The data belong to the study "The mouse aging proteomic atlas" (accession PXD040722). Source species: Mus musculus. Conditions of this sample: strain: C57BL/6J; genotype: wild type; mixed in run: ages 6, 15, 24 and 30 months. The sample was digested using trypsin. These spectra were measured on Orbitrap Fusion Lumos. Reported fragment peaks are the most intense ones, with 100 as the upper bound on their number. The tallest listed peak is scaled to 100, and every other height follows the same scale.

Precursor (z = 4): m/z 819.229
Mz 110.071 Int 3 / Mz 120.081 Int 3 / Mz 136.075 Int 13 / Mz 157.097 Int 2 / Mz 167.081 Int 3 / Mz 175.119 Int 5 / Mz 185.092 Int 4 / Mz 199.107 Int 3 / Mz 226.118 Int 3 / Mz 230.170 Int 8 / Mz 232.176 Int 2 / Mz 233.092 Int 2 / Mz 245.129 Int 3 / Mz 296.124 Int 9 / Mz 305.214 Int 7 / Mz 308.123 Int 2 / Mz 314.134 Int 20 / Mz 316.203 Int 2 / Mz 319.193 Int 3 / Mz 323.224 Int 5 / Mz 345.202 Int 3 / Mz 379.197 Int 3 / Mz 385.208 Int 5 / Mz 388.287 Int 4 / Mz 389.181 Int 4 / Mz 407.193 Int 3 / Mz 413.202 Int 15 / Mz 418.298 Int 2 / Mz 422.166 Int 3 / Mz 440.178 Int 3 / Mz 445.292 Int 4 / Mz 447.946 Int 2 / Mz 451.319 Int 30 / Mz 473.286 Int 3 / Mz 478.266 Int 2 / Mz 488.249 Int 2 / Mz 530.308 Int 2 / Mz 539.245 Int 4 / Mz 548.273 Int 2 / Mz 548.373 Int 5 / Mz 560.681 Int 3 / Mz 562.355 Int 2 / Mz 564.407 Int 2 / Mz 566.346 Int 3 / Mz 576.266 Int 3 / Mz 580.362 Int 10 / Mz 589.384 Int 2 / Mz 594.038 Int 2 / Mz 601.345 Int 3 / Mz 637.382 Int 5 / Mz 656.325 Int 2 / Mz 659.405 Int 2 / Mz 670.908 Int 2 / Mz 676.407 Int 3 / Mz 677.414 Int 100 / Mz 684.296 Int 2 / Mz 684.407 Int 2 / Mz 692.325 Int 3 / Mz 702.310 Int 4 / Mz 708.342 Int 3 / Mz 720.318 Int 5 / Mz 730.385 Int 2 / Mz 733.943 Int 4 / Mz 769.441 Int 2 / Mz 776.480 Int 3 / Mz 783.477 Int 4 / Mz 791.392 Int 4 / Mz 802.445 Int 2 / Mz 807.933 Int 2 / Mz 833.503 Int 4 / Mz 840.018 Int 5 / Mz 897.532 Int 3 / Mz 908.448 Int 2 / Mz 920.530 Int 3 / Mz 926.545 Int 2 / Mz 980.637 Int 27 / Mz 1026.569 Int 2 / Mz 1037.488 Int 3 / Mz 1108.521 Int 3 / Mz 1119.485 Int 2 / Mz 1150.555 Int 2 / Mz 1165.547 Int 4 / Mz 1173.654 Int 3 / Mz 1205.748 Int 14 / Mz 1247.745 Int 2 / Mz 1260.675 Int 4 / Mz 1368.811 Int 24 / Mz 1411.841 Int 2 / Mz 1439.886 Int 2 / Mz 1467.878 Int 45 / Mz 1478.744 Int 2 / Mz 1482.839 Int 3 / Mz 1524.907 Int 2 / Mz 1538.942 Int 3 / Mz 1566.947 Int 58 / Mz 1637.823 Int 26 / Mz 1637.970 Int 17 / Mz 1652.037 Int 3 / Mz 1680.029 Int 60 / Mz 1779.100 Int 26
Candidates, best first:
* [TMTpro]-ATAK[TMTpro]PQYVVLVPSEVYSGVPEK[TMTpro] - very high
Mods: a TMTpro tag on the N-terminus, a TMTpro tag on K4 and a TMTpro tag on K22
Elemental formula: C133[13C]21H248N28[15N]6O42
Share of listed intensity explained: 68%
Cleavages seen: 13 of 21
Measured neutral mass: 3272.887 Da
Order not shown by the fragments: A1-K4, P5-Q6, P12-Y16
Peak annotations:
- y3, 677.41
- b10, 1680.03
- b9, 1566.95
- b8, 1467.88
- y1, 451.32
- b4, 980.64
- b11, 1779.10
- b7, 1368.81
- int PSE, 314.13
- int VPSE, 413.20
- b6, 1205.75
- Y immonium, 136.08
- y2, 580.36
- int PSE-H2O, 296.12
- tag ion, 305.21
- int PS, 185.09
- y5, 833.50
- int PQY, 389.18
- y6, 920.53
- int PS-H2O, 167.08
- a10, 1652.04
- int PQ, 226.12
- y4, 776.48
- int VYSG, 407.19
- int PSEVY, 576.27
- y2-H2O, 562.36
- y16-NH3²⁺, 1026.57
- int PQYV, 488.25
- a8, 1439.89
- y3-H2O, 659.41
- int YSG, 308.12
- int GV, 157.10